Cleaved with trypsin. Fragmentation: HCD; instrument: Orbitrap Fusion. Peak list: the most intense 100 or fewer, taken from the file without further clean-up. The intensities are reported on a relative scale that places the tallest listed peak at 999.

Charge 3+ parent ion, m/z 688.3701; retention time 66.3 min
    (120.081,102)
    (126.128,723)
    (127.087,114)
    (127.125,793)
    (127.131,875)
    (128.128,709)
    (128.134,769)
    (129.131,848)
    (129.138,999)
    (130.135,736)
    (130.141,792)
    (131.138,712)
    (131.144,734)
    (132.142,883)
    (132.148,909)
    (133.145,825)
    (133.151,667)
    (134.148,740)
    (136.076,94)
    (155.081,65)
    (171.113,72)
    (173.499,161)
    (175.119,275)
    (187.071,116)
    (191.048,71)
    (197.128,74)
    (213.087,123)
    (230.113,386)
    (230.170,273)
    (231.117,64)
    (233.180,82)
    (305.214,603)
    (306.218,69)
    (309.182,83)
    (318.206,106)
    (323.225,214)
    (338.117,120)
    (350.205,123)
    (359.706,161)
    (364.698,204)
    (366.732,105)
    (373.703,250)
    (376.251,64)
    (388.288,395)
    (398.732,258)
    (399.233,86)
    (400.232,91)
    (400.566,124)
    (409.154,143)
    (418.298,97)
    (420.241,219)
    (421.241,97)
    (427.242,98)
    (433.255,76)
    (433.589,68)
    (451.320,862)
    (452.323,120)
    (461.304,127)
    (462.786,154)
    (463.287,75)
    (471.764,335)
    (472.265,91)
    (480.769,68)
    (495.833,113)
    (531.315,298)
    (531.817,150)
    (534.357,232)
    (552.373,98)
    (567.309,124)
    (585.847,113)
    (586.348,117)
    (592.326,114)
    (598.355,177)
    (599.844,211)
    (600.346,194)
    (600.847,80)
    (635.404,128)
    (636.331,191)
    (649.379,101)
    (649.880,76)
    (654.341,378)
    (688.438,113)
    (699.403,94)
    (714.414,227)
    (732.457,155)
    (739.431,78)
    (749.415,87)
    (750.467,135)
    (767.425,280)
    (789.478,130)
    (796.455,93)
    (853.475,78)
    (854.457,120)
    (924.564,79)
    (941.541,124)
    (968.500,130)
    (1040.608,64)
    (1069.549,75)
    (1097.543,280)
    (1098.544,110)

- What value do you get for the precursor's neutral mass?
  First m/z − 1.00728, then × 3: 2062.088 Da.

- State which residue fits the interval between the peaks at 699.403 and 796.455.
  The interval measures 97.052 and matches proline (P), residue mass 97.053.

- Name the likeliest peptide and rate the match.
  [TMTpro]-DFSISGGELGPTM[Oxidation]K[TMTpro], probability 99%

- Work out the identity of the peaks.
  y1: 451.320
y2: 598.355
y3: 699.403
y3 2+: 350.205
y4: 796.455
y4 2+: 398.732
y5: 853.475
y5 2+: 427.242
b1: 420.241
b2: 567.309
b3: 654.341
b4: 767.425
b5: 854.457
b7: 968.500
b8: 1097.543
y2-CH4SO: 534.357
y3-CH4SO: 635.404
y3-CH4SO 2+: 318.206
y4-CH4SO: 732.457
y4-CH4SO 2+: 366.732
y5-CH4SO: 789.478
b3-H2O: 636.331
b4-H2O: 749.415
a4: 739.431
a8: 1069.549
Imm-F: 120.081
cleaved tag: 305.214
reporter: 126.128
reporter: 127.125
reporter: 127.131
reporter: 128.128
reporter: 128.134
reporter: 129.131
reporter: 129.138
reporter: 130.135
reporter: 130.141
reporter: 131.138
reporter: 131.144
reporter: 132.142
reporter: 132.148
reporter: 133.145
reporter: 133.151
reporter: 134.148
cleaved tag isotope: 306.218
y4 2+ isotope: 399.233
b1 isotope: 421.241
y1 isotope: 452.323
b8 isotope: 1098.544

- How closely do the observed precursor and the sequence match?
  The calculated m/z is 688.3707, so the error is -0.8 ppm.

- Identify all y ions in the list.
  y1, y2, y3, y4 and y5.

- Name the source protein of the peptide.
  Long-chain-fatty-acid--CoA ligase ACSBG1 (Acsbg1, Q924N5), residues 685 to 698.